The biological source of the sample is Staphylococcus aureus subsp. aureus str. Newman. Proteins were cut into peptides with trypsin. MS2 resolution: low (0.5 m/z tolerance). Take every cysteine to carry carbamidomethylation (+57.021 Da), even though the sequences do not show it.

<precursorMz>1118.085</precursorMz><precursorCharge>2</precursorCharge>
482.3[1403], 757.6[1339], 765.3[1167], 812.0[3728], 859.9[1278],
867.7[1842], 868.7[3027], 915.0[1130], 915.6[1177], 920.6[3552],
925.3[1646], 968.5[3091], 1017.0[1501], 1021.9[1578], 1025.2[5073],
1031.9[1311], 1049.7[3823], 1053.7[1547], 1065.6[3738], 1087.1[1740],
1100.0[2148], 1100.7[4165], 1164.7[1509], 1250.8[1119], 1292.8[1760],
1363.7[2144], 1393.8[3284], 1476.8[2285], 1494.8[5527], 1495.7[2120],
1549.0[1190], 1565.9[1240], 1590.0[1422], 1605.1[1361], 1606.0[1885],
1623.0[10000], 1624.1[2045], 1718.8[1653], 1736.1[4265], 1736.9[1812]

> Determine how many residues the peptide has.
It contains 20 residues.

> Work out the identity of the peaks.
b(5)-H2O at 482.3, y(6) at 757.6, y(14) 2+ at 812.0, y(15) 2+ at 868.7, a(10) at 915.6, y(7) at 920.6, y(16) 2+ at 925.3, y(17) 2+ at 968.5, y(18) 2+ at 1025.2, y(8) at 1049.7, b(11)-H2O at 1053.7, y(9) at 1164.7, y(10) at 1292.8, y(11) at 1393.8, y(12)-H2O at 1476.8, y(12) at 1494.8, y(12) 13C at 1495.7, y(13)-NH3 at 1549.0, y(13) at 1565.9, y(14)-NH3 at 1606.0, y(14) at 1623.0, y(14) 13C at 1624.1, y(15)-NH3 at 1718.8, y(15) at 1736.1

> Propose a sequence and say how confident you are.
GEISIIGATTQDEYRNNILK
Estimated confidence: 0.99
Competing matches: none close

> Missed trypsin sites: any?
Missed cleavage count: 1; located after R15.

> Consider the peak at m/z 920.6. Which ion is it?
Peak at m/z 920.6, assigned y(7): the last 7 residues (YRNNILK), charge 1+.